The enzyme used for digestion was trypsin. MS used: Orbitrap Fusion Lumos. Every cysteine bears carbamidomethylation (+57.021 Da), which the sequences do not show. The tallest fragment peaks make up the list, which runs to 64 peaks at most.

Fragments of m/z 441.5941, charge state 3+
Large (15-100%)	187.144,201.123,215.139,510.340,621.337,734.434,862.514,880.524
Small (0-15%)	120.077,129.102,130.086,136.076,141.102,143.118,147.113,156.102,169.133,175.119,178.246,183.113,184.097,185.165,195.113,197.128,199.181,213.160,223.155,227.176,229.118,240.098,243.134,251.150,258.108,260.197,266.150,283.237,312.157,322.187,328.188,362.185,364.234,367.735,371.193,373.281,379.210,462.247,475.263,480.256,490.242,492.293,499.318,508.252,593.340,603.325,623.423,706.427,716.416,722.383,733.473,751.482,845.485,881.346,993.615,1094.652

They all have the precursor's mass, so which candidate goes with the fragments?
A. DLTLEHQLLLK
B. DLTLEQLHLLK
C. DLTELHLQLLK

Answer: B

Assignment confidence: 99%
Labelled peaks:
- y1-18, 129.102
- y1-17, 130.086
- y1, 147.113
- y3(2+), 187.144
- internal LT-18, 197.128
- internal LL-28, 199.181
- a2, 201.123
- internal LT, 215.139
- internal LH-28, 223.155
- internal LL, 227.176
- b2, 229.118
- internal EQ-18, 240.098
- internal LE, 243.134
- internal LH, 251.150
- internal EQ, 258.108
- y2, 260.197
- b3-18, 312.157
- internal LHL, 364.234
- y6-17(2+), 367.735
- internal LEQ, 371.193
- y3, 373.281
- internal QLH, 379.210
- internal QLHL, 492.293
- internal EQLH, 508.252
- y4, 510.340
- y5, 623.423
- y6, 751.482
- y7-18, 862.514
- y7, 880.524
- y8, 993.615
- y9, 1094.652